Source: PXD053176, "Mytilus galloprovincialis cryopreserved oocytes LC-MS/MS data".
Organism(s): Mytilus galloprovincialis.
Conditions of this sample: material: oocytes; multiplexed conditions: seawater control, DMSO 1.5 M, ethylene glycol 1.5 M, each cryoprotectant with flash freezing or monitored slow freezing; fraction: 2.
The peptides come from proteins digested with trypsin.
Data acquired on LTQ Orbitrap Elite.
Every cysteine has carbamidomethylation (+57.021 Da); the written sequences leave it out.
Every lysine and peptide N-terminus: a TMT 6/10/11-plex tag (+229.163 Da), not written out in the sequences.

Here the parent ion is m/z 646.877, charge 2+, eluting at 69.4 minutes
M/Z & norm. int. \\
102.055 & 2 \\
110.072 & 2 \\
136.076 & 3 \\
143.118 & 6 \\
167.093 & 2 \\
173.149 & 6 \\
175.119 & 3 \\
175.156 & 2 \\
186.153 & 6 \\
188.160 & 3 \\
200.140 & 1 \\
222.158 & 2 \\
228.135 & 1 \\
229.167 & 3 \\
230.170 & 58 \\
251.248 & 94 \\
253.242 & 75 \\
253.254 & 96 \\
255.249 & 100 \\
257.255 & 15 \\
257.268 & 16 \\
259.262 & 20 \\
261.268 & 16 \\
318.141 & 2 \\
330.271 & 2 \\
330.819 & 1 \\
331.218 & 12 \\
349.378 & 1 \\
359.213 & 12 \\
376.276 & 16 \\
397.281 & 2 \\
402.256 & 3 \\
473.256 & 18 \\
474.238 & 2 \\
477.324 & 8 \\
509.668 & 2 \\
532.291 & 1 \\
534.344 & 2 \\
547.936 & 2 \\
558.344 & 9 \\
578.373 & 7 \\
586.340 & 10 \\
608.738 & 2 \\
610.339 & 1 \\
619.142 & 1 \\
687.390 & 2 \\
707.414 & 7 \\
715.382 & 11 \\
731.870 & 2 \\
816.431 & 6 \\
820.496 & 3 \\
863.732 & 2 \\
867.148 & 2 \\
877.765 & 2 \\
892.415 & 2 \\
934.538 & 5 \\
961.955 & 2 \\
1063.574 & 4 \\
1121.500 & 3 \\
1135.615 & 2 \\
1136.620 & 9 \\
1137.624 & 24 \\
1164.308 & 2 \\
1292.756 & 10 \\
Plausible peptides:
1. ENIETTK, 0.80
2. ENLETTK, 0.20
Leucine and isoleucine cannot be told apart here.
Neutral mass: 1291.739 Da
Ions assigned for the leading candidate:
y1 376.28
y2 477.32
y3 578.37
y4 707.41
y5 820.50
y6 934.54
b1 359.21
b2 473.26
b3 586.34
b4 715.38
b5 816.43
a1 331.22
a3 558.34
a4 687.39
imm E 102.06
tag ion 230.17